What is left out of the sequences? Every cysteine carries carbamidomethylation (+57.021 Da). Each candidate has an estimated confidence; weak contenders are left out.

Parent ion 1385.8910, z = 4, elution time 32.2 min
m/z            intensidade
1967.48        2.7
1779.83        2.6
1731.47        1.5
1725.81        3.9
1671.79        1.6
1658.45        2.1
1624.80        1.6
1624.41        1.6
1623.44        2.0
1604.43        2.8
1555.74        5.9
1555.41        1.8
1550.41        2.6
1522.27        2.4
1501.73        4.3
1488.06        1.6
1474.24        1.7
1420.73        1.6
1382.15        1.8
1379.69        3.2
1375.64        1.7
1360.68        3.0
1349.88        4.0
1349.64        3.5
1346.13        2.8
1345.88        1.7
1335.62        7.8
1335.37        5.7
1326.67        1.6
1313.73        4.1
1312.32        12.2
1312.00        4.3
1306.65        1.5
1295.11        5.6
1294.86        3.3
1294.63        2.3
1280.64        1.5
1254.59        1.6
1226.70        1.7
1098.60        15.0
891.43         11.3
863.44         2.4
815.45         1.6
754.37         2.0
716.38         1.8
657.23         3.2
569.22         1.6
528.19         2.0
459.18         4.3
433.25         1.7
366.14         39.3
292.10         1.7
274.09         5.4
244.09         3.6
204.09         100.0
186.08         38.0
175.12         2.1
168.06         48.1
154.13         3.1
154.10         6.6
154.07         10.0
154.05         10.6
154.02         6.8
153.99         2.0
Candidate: DQNTPVVHPPPTPGSCGHGGVVN(HexNAc5Hex4Fuc1)ISKPSVVQLNWR
How sure: fairly confident
Modified residues: an N-glycan of composition HexNAc5Hex4Fuc1 on N23; Bonds covered: 10 of 34; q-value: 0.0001; Measured neutral mass: 5539.535 Da; Order not fixed by the main ion series: D1-Q2, N3-T4, P5-V7, P9-I24, P27-V29, Q31-W34
Interpreted peaks: y1 at 175.12 | y5 at 716.38 | y6 at 815.45 | y9 at 1098.60 | y10 at 1226.70 | y11 at 1313.73 | y27^2 at 1420.73 | b2 at 244.09 | b4 at 459.18 | b7 at 754.37 | b8 at 891.43 | a8 at 863.44 | HexNAc-2H2O at 168.06 | HexNAc-H2O at 186.08 | HexNAc at 204.09 | HexHexNAc at 366.14 | Hex2HexNAc at 528.19 | Y1^3 at 1312.00 | Y1+Fuc^3 at 1360.68 | Y2^3 at 1379.69 | Y1^2 at 1967.48 | internal PVVH at 433.25 | Y1^3 13C at 1312.32

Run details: Enzyme: trypsin. The data were collected using HCD fragmentation.